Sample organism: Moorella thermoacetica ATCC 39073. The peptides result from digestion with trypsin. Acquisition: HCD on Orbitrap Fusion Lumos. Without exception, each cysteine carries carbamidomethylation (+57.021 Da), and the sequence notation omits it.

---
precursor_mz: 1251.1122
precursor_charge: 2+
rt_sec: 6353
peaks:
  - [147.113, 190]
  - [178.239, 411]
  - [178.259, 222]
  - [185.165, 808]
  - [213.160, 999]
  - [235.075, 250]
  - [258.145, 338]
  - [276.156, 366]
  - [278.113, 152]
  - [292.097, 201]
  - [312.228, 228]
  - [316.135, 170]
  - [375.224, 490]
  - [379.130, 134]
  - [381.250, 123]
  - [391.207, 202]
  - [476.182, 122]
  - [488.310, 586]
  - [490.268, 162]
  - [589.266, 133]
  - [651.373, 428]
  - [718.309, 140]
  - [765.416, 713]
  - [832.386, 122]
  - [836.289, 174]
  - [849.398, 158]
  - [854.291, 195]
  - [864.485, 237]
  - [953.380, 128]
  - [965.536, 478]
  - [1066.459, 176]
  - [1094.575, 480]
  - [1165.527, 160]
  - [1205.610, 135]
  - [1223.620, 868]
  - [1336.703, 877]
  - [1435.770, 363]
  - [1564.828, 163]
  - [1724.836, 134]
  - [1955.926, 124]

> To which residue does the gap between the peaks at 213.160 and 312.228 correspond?
Difference 99.068, in line with valine (V) (residue mass 99.068).

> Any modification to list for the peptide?
Yes. The peptide carries the following: oxidation on M5.

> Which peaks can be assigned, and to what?
m/z 147.113: y1
m/z 185.165: a2
m/z 213.160: b2
m/z 235.075: SM[Oxidation] internal
m/z 258.145: y2-H2O
m/z 276.156: y2
m/z 278.113: NY internal
m/z 292.097: SM[Oxidation]G internal
m/z 312.228: b3
m/z 375.224: y3
m/z 379.130: SM[Oxidation]GS internal
m/z 381.250: b4-H2O
m/z 476.182: SCEV internal
m/z 488.310: y4
m/z 490.268: VNYL internal
m/z 651.373: y5
m/z 765.416: y6
m/z 864.485: y7
m/z 965.536: y8
m/z 1066.459: b10
m/z 1094.575: y9
m/z 1165.527: b11
m/z 1205.610: y10-H2O
m/z 1223.620: y10
m/z 1336.703: y11
m/z 1435.770: y12
m/z 1564.828: y13
m/z 1724.836: y14
m/z 1955.926: y17

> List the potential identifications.
VIVSM[Oxidation]GSSCEVIEETVNYLVEK - high, 99%

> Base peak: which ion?
m/z 213.160 represents b2, namely the first 2 residues (VI), charge 1+.

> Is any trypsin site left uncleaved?
The peptide contains none.

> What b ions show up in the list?
b2, b3, b10 and b11.

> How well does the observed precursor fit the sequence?
The calculated m/z equals 1251.1111; accordingly, the error equals +0.9 ppm.